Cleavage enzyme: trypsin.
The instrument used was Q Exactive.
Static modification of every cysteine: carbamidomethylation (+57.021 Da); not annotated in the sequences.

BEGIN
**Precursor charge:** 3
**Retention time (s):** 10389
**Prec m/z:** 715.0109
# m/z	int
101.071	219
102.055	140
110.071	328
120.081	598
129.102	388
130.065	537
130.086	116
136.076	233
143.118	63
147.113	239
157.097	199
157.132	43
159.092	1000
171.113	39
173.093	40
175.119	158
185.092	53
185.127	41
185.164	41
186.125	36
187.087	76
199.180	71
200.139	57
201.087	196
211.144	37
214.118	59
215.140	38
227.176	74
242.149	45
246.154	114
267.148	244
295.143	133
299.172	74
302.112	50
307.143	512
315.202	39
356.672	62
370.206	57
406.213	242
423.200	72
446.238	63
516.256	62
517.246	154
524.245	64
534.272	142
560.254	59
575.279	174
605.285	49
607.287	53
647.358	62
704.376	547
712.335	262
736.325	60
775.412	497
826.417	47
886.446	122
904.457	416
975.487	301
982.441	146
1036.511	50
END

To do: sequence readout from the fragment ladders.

Precursor m/z = 715.0109, charge = 3+, neutral mass = 2142.011 Da.

y series from the C-terminal end, starting value H2O + H+ (19.018):
y1 147.113: +128.095 = K
y2 307.143: +160.030 = C(+57.02)
y3 406.213: +99.070 = V
y4 534.272: +128.059 = Q
y5 647.358: +113.086 = L/I
y6 704.376: +57.018 = G
y7 775.412: +71.036 = A
y8 904.457: +129.045 = E
y9 975.487: +71.030 = A
From the last y ion up to MH+: 1167.53 = unidentified residues

From a start of one proton (1.007), the b ions read from the N-terminal end:
b2 295.143: +294.136 = tentatively F + F
b3 423.200: +128.057 = Q
b4 524.245: +101.045 = T
b ion 982.441: +458.196 = unidentified residues

The complement of y 975.487 lies 186.10 from b 982.441: W

Together the steps give <294.136>QT<458.196>WAEAGLQVCK, with each open stretch written as its mass. Mass does not tell L from I, so L stands for either.

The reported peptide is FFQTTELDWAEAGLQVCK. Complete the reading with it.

294.136: FF, 294.137 by calculation
458.196: TELD, 458.201 by calculation
Its calculated mass is 2142.009 Da, and the precursor gives 2142.011.

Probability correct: 99%
Fragment assignments: 101.071 (immonium Q), 102.055 (immonium E), 120.081 (immonium F), 129.102 (y1-H2O+), 130.086 (y1-NH3+), 143.118 (GL-CO internal), 147.113 (y1+), 159.092 (immonium W), 171.113 (GL internal), 173.093 (AE-CO internal), 201.087 (AE internal), 242.149 (LQ internal), 267.148 (a2+), 295.143 (b2+), 299.172 (GLQ internal), 302.112 (DW internal), 307.143 (y2+), 370.206 (AGLQ internal), 406.213 (y3+), 423.200 (b3+), 516.256 (y4-H2O+), 517.246 (y4-NH3+), 524.245 (b4+), 534.272 (y4+), 607.287 (b5-H2O+), 647.358 (y5+), 704.376 (y6+), 736.325 (b6-H2O+), 775.412 (y7+), 886.446 (y8-H2O+), 904.457 (y8+), 975.487 (y9+), 982.441 (b8+)